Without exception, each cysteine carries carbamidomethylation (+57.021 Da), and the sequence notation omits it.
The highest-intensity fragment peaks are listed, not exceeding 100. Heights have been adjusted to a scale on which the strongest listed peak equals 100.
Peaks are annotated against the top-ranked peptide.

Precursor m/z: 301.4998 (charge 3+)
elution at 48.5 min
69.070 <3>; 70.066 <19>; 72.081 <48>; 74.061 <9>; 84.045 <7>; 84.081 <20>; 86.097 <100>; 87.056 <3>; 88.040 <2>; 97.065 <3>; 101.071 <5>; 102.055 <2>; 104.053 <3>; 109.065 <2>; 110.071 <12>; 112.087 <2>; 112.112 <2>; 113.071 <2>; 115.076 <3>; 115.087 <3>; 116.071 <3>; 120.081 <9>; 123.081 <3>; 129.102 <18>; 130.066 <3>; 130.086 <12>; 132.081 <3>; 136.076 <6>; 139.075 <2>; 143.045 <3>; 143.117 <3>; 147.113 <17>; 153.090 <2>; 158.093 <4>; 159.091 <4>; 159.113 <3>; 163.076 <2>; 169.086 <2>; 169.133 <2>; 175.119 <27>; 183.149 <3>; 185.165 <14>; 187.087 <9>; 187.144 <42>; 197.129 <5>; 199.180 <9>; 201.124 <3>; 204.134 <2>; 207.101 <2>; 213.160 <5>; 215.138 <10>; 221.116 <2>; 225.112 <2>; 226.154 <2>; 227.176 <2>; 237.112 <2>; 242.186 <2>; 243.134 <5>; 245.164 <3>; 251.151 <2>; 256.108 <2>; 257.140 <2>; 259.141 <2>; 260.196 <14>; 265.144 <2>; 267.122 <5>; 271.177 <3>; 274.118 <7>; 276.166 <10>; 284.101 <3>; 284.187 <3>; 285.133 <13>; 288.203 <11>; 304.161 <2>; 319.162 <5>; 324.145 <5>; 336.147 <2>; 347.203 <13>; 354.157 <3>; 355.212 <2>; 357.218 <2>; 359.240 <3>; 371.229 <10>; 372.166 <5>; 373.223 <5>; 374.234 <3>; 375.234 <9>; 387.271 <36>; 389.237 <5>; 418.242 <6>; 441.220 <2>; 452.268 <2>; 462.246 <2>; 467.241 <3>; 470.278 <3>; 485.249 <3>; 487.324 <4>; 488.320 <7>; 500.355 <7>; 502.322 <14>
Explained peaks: 175.119 y1+ | 276.166 y2+ | 347.203 y3+ | 418.242 y4+ | 285.133 b2+ | 372.166 b3+ | 485.249 b4+ | 158.093 y1-NH3+ | 259.141 y2-NH3+ | 267.122 b2-H2O+ | 354.157 b3-H2O+ | 467.241 b4-H2O+ | 257.140 a2+ | 74.061 Imm-T | 86.097 Imm-L/I | 110.071 Imm-H | 112.087 Imm-R-NH3 | 120.081 Imm-F
Peptide matches:
  HFSLAATR (confident, 98%)
Modified residues: none | Formula: C40H63N13O11 | Theoretical neutral mass: 901.4770 Da | Precursor error: +0.6 ppm | Bond coverage: 6 of 7 | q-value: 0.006 | From protein: Tropomodulin-3 (Tmod3, Q9JHJ0) | Taxon: Mus musculus | Neutral mass: 901.478 Da | Order not fixed by the main ion series: H1-F2

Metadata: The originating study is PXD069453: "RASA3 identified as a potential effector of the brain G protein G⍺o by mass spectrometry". Derived from Mus musculus. Sample conditions: material: whole brain lysate immunoprecipitate; treatment: anti-Gαo IP, GDP; dose: 100 µM nucleotide; extract: gel plug in-gel tryptic digest. The proteins had been digested by trypsin. MS/MS acquired on Q Exactive Plus.